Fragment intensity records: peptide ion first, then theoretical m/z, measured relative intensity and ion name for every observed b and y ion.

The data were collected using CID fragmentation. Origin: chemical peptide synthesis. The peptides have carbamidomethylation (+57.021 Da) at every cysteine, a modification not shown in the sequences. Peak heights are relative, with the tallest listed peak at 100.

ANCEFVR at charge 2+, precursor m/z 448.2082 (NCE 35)
175.1190 → 39.6 y1
186.0873 → 23.9 b2
274.1874 → 23.7 y2
346.1180 → 30.4 b3
355.6682 → 43.2 y5^2
412.6896 → 31.2 y6^2
421.2558 → 44.7 y3
475.1606 → 7.4 b4
550.2984 → 40.7 y4
622.2290 → 6.0 b5
710.3290 → 100.0 y5
721.2974 → 16.1 b6
824.3719 → 1.3 y6

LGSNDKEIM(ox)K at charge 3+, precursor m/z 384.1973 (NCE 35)
147.1128 → 1.1 y1
147.5777 → 1.1 y2^2
171.1128 → 4.2 b2
204.1198 → 0.1 y3^2
258.1448 → 0.6 b3
268.6411 → 0.4 y4^2
294.1482 → 1.4 y2
332.6885 → 2.9 y5^2
372.1878 → 4.8 b4
372.6798 → 4.8 b7^2
390.2020 → 0.1 y6^2
407.2323 → 0.8 y3
429.2218 → 1.3 b8^2
447.2235 → 1.1 y7^2
487.2147 → 4.3 b5
490.7395 → 31.3 y8^2
502.7395 → 1.3 b9^2
519.2502 → 100.0 y9^2
536.2748 → 2.1 y4
615.3097 → 0.4 b6
664.3698 → 0.5 y5
744.3522 → 0.1 b7
779.3968 → 0.2 y6
857.4363 → 0.1 b8

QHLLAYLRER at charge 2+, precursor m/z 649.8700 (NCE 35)
266.1248 → 61.5 b2
282.1686 → 3.8 b5^2
304.1616 → 17.7 y2
379.2088 → 33.4 b3
404.2272 → 4.9 y6^2
420.2423 → 3.4 b7^2
460.2627 → 14.7 y3
492.2929 → 9.4 b4
498.2929 → 3.7 b8^2
517.3113 → 29.2 y8^2
563.3300 → 30.8 b5
573.3467 → 19.5 y4
585.8408 → 89.1 y9^2
726.3933 → 7.8 b6
736.4100 → 25.4 y5
807.4471 → 40.3 y6
839.4774 → 10.6 b7
920.5312 → 40.9 y7
995.5785 → 10.6 b8
1033.6152 → 28.4 y8
1124.6211 → 100.0 b9
1170.6742 → 3.7 y9

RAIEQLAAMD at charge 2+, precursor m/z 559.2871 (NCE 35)
228.1455 → 0.2 b2
265.0853 → 24.1 y2
336.1224 → 11.5 y3
341.2296 → 2.0 b3
356.2110 → 0.8 b6^2
391.7296 → 8.1 b7^2
407.1595 → 6.5 y4
427.2481 → 44.0 b8^2
470.2722 → 10.4 b4
492.7684 → 92.0 b9^2
520.2435 → 3.6 y5
598.3307 → 3.9 b5
648.3021 → 2.3 y6
711.4148 → 13.1 b6
777.3447 → 1.6 y7
782.4519 → 30.9 b7
853.4890 → 100.0 b8
890.4288 → 0.4 y8
961.4659 → 0.1 y9
984.5295 → 1.8 b9